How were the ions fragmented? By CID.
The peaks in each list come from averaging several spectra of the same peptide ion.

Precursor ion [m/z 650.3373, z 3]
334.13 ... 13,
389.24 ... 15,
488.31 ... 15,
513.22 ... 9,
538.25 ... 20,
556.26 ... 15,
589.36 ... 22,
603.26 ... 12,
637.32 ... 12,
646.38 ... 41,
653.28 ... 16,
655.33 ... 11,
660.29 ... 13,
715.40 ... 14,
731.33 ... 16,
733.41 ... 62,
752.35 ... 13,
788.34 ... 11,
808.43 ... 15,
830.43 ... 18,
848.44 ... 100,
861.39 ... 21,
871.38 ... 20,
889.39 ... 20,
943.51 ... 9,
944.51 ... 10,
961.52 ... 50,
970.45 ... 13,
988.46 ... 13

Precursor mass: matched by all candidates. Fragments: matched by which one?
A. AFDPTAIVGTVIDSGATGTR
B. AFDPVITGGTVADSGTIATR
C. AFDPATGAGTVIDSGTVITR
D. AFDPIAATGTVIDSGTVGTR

Choose C, AFDPATGAGTVIDSGTVITR.

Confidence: 99%
Matched peaks:
848.44,y8+
733.41,y7+
961.52,y9+
646.38,y6+
589.36,y5+
861.39,a10+
889.39,b10+
871.38,b10-H2O+
830.43,y8-H2O+
731.33,b8+
808.43,y17++
488.31,y4+
389.24,y3+
715.40,y7-H2O+
334.13,b3+
660.29,b7+
970.45,b11-H2O+
988.46,b11+
603.26,b6+
788.34,b9+
944.51,y9-H2O+ isotope
943.51,y9-H2O+